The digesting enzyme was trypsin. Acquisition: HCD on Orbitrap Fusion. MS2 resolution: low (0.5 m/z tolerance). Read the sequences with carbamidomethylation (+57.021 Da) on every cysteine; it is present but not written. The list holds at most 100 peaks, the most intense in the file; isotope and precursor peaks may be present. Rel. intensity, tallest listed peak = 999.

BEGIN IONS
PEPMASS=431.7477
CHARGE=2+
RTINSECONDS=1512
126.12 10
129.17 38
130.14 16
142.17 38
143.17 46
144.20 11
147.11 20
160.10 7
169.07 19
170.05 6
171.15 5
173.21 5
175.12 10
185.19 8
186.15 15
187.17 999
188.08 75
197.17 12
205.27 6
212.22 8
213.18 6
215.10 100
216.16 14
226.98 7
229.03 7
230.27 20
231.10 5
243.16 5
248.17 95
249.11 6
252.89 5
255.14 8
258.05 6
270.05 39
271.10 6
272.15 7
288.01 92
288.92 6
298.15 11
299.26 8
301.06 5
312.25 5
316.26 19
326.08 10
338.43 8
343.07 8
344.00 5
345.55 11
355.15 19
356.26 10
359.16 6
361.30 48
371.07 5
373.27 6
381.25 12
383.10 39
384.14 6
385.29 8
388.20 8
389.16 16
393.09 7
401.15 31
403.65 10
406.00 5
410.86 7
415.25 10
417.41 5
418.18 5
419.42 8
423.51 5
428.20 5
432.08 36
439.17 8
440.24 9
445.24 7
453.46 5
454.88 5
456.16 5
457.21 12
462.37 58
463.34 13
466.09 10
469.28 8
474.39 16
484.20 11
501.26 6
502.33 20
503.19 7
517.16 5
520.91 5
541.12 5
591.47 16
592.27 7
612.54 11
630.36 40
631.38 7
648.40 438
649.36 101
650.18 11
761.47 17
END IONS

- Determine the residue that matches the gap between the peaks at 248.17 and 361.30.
  Peak-to-peak difference 113.13; matches leucine or isoleucine (L/I), residue mass 113.08.

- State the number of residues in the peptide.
  Peptide length = 8 residues.

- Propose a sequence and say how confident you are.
  TIGETLTK (very high, 99%)

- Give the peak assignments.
  248.17 (y2 +TK); 361.30 (y3 +L); 462.37 (y4 +T); 648.40 (y6 +GE); 215.10 (b2 +TI); 401.15 (b4 +GE); 129.17 (y1-H2O); 230.27 (y2-H2O); 630.36 (y6-H2O); 383.10 (b4-H2O); 187.17 (a2); 384.14 (b4-H2O isotope); 463.34 (y4 isotope); 631.38 (y6-H2O isotope); 649.36 (y6 isotope)